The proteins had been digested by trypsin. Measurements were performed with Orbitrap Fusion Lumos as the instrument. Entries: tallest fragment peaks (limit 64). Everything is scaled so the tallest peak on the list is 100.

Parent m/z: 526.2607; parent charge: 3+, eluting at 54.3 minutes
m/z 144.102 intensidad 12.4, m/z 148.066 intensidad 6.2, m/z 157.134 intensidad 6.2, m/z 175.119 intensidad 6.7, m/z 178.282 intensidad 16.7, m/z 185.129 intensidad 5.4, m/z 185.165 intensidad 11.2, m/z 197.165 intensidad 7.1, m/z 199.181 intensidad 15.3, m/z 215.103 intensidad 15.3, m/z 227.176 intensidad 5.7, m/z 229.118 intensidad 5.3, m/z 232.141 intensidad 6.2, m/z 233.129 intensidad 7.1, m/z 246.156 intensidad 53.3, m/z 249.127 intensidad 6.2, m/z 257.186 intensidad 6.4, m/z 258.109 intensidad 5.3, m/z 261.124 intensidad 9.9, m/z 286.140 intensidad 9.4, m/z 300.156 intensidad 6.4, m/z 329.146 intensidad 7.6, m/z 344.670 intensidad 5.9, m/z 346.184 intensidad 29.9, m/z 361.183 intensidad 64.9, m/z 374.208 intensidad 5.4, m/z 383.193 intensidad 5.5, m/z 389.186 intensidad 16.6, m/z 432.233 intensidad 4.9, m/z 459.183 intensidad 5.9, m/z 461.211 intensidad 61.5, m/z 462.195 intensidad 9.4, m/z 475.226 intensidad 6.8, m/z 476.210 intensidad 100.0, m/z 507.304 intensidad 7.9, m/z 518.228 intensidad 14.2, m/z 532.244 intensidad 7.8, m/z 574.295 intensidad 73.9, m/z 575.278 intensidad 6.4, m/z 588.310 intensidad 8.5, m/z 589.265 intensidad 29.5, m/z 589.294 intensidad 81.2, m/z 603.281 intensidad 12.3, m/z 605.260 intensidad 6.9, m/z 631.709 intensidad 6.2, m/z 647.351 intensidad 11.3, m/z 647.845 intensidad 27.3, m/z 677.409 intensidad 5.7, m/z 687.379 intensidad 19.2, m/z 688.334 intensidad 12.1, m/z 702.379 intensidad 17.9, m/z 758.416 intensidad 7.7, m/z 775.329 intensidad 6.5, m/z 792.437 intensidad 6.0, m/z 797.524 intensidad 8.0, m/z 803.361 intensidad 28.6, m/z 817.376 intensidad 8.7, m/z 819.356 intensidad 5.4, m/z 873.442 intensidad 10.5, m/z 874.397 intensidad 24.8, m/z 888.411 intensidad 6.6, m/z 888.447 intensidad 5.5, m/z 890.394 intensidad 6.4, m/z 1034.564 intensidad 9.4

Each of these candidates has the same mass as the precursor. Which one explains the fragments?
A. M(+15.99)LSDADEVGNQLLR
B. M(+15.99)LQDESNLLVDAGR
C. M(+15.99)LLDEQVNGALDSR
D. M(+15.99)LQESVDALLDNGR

The answer is D, M(+15.99)LQESVDALLDNGR.

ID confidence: 0.99
Ions assigned:
y1 175.119
y2 232.141
b2 261.124
internal VDA 286.140
internal DAL 300.156
y3 346.184
b3 389.186
y4 461.211
b4 518.228
y5 574.295
b5 605.260
y6 687.379
y7 758.416
b7 819.356
y8 873.442
b8 890.394